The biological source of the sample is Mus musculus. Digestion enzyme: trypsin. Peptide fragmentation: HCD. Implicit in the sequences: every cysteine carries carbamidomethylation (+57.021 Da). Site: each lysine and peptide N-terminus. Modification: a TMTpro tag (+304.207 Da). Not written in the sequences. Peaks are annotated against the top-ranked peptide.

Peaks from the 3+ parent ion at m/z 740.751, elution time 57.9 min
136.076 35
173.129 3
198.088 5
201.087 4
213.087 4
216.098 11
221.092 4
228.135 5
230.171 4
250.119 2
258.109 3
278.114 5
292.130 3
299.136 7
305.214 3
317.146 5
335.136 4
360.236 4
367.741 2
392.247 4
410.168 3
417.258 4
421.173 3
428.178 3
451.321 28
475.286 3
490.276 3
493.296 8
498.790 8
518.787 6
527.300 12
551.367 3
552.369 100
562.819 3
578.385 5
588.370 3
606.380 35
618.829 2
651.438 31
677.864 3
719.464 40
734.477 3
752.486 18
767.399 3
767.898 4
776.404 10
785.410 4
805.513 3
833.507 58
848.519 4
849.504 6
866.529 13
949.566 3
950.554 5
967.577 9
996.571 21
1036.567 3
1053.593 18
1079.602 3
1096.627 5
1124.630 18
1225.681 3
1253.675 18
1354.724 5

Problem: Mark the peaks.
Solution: imm Y = 136.08; int TN-H2O = 198.09; int AE = 201.09; int TN = 216.10; int YG = 221.09; int LN = 228.14; int NY-CO = 250.12; int GAE = 258.11; int NY = 278.11; int YGA = 292.13; int TNT-H2O = 299.14; intact tag = 305.21; int TNT = 317.15; int NYG = 335.14; y4-H2O++ = 367.74; b1 = 392.25; int YGAE = 421.17; y1 = 451.32; b2-H2O = 475.29; b2 = 493.30; y2 = 552.37; a3 = 578.39; b3-H2O = 588.37; b3 = 606.38; y3 = 651.44; b4 = 719.46; y4-H2O = 734.48; y4 = 752.49; a5 = 805.51; b5 = 833.51; y5-H2O = 848.52; y5-NH3 = 849.50; y5 = 866.53; y6-H2O = 949.57; y6-NH3 = 950.55; y6 = 967.58; b6 = 996.57; b7-NH3 = 1036.57; b7 = 1053.59; y7-NH3 = 1079.60; y7 = 1096.63; b8 = 1124.63; a9 = 1225.68; b9 = 1253.68; b10 = 1354.72

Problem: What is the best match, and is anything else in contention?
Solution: STLLNYGAETNTVTK
Reliability: firm, 99%